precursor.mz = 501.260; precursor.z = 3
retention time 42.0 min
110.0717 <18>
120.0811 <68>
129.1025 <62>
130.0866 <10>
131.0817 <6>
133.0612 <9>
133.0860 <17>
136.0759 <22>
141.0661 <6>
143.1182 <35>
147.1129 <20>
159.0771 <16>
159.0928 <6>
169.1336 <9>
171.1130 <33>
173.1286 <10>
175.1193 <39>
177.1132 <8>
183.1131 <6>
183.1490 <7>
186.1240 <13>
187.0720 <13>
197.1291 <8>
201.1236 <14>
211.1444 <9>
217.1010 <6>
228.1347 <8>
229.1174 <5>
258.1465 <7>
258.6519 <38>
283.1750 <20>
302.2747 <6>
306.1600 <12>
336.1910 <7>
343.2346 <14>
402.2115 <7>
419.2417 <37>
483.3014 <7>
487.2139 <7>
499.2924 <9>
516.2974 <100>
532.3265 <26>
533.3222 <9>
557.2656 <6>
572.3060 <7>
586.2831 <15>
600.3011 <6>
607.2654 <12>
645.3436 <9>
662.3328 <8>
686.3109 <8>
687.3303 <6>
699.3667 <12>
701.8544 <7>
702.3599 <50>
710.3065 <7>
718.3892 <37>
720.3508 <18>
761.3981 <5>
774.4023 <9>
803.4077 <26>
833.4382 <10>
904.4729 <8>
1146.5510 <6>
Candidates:
* VAGKDDITGEPLMR (confidence 99%)
Modifications: none | Theoretical neutral mass: 1500.7606 Da | Bond coverage: 12 of 13 | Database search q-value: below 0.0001 | Protein match: Adenylate kinase (adenylate, D7FV44) | Observed mass: 1500.758 Da | Residues the ladder does not order: none
Peak identities:
175.12,y1
306.16,y2
419.24,y3
516.30,y4
258.65,y4(2+)
645.34,y5
702.36,y6
803.41,y7
402.21,y7(2+)
1146.55,y10
701.85,y13(2+)
171.11,b2
228.13,b3
586.28,b6
699.37,b7
143.12,a2
131.08,internal TG-28
141.07,internal TG-18
159.08,internal TG
183.15,internal PL-28
186.12,internal GK
187.07,internal GE
201.12,internal DI-28
211.14,internal PL
229.12,internal DI

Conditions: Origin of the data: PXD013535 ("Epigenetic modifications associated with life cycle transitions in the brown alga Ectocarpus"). Species: Ectocarpus siliculosus. Sample conditions: strain: Ec32; material: histones from isolated nuclei; extract: acid-extracted histones, SDS-PAGE gel band, protease digest. Digestion: trypsin. The instrument was Q Exactive HF-X, and the fragmentation method was HCD.